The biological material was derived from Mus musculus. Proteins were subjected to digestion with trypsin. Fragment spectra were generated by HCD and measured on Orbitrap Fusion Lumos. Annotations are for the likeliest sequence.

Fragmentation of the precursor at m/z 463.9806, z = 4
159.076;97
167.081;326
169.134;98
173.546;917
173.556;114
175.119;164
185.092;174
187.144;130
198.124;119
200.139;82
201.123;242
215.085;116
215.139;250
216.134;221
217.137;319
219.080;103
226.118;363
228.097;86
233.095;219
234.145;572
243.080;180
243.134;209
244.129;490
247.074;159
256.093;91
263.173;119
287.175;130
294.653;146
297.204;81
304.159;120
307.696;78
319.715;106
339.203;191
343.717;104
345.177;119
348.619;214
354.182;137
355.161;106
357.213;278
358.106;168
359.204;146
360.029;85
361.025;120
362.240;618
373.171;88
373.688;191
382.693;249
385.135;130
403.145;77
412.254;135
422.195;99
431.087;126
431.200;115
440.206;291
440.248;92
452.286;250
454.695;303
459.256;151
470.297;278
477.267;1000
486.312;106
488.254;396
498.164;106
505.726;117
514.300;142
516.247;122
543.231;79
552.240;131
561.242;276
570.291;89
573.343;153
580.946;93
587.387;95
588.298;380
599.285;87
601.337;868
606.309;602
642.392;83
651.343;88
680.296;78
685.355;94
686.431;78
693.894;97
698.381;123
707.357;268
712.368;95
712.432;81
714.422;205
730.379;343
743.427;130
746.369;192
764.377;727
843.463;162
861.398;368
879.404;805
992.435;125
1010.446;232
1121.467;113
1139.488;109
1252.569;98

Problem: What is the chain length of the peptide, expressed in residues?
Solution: The peptide has 16 residues.

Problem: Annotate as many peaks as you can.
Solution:
- y2, 234.145
- y3, 362.240
- y4, 477.267
- y5, 606.309
- y6, 707.357
- y6++, 354.182
- y7, 764.377
- y7++, 382.693
- y8, 879.404
- y8++, 440.206
- y9, 1010.446
- y9++, 505.726
- y10, 1139.488
- y11, 1252.569
- b3, 357.213
- b4, 470.297
- b5, 601.337
- b6, 714.422
- b7, 843.463
- y2-H2O, 216.134
- y4-H2O, 459.256
- y5-H2O, 588.298
- y5-H2O++, 294.653
- y6-H2O++, 345.177
- y7-H2O, 746.369
- y7-H2O++, 373.688
- y8-H2O, 861.398
- y8-H2O++, 431.200
- y9-H2O, 992.435
- y10-H2O, 1121.467
- y10-H2O++, 561.242
- b3-H2O, 339.203
- b4-H2O, 452.286
- a2, 201.123
- a5, 573.343
- a6, 686.431
- internal GT, 159.076
- internal IE-CO, 215.139
- internal MD-CO, 219.080
- internal IE, 243.134
- internal DK, 244.129
- internal MD, 247.074
- internal EN(deam)K-H2O, 355.161
- internal EN(deam)K, 373.171
- internal DGTE, 403.145
- internal KLMI, 486.312
- internal DKLM, 488.254

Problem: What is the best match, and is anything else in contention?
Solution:
#1 IDKLMIEMDGTEN(deam)KSK | firm

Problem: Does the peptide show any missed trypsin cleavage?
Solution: 2 found, after K3 and K14.